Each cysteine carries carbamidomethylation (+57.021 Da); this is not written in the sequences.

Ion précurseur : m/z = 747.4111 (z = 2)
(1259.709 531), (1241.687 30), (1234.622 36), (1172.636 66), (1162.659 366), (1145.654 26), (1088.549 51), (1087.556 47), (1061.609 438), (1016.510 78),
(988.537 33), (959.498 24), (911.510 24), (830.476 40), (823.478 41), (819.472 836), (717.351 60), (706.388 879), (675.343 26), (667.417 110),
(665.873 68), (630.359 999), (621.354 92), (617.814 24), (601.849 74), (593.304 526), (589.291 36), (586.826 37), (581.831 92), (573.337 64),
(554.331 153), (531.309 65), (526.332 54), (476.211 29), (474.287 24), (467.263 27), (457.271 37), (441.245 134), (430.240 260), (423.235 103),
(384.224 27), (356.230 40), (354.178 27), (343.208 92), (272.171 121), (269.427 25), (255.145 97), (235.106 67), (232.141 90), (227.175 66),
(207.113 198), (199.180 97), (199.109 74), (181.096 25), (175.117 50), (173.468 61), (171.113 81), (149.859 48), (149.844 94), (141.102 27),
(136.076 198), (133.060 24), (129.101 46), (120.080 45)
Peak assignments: y1 +R (175.12), y2 +P (272.17), y3 +A (343.21), y4 +S (430.24), y5 +Y (593.30), y6 +L (706.39), y7 +I (819.47), y8 +K[GG] (1061.61), y8²⁺ (531.31), y9 +T (1162.66), y9²⁺ (581.83), y10 +P (1259.71), y10²⁺ (630.36), y11²⁺ +A (665.87), b2 +YA (235.11), b5 +PTK[GG] (675.34), y2-NH3 (255.15), y10-H2O (1241.69), y10-H2O²⁺ (621.35), a2 (207.11), internal-PT-CO (171.11), internal-PT-H2O (181.10), internal-PT (199.11), internal-IL-CO (199.18), internal-IL (227.18), internal-K[GG]I (356.23), internal-PTK[GG]-H2O (423.24), internal-PTK[GG] (441.25), internal-PTK[GG]I (554.33), internal-PTK[GG]IL (667.42), internal-PTK[GG]ILY (830.48), Imm-Y (136.08)
Peptide: YAPTK[GG]ILYSAPR [0.99]
PTMs: a diglycine remnant of ubiquitin on K5 | Chemical formula: C69H108N18O19 | Share of listed intensity explained: 83% | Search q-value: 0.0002 | Measured neutral mass: 1492.808 Da | Order not shown by the fragments: none

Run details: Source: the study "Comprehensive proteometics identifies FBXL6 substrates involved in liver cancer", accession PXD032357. The material is from Mus musculus. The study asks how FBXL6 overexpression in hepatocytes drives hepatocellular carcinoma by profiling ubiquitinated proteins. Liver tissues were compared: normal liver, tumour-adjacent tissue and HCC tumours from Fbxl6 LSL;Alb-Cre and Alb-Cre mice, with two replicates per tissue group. The sample: material: liver tissue; health: hepatocellular carcinoma. The protein sample was treated with trypsin for digestion. The measurements used Orbitrap Fusion as the mass spectrometer and HCD for fragmentation.